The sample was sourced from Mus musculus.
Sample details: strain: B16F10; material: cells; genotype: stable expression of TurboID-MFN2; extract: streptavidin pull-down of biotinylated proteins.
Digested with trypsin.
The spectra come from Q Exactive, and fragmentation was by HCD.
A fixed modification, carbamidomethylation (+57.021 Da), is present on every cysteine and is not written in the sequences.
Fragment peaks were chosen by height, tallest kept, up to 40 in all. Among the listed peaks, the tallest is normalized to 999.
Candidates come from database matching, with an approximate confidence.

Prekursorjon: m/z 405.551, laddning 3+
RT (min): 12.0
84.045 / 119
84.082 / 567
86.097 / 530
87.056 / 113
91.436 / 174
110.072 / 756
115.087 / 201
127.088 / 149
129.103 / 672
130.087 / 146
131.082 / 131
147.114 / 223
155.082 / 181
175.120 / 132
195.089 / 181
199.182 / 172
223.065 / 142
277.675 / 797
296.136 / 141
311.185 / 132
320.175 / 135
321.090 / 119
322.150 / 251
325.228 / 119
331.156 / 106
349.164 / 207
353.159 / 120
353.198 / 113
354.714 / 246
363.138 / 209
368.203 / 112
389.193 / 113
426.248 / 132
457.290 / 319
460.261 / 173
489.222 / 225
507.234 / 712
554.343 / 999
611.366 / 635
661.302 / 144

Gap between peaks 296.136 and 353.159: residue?
The step is 57.023; glycine (G) has residue mass 57.021 and matches it.

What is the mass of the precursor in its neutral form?
The m/z less the proton mass (1.00728), all multiplied by 3, is 1213.631 Da.

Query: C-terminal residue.
Lysine, i.e. K.

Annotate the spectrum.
{"y1 +K": 147.114, "y4 +GRP": 457.290, "y5 +P": 554.343, "y5++": 277.675, "y6 +G": 611.366, "y7++ +P": 354.714, "y10++ +GPG": 460.261, "b3 +TGH": 296.136, "b4 +G": 353.159, "b6 +PG": 507.234, "b8 +PG": 661.302, "b8++": 331.156, "y1-H2O": 129.103, "y1-NH3": 130.087, "b6-H2O": 489.222, "b8-H2O++": 322.150, "a2": 131.082, "GP-CO internal": 127.088, "GP internal": 155.082, "GH internal": 195.089, "PGR internal": 311.185, "GHGP internal": 349.164, "GPGR internal": 368.203, "Imm-K-NH3": 84.082, "Imm-H": 110.072}

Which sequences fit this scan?
TGHGPGPGPGRPK (0.99)

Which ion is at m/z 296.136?
It is b3 at m/z 296.136: the first 3 residues (TGH), charge 1+.

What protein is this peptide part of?
Transcriptional adapter 3 (Tada3, Q8R0L9), residues 110 to 122.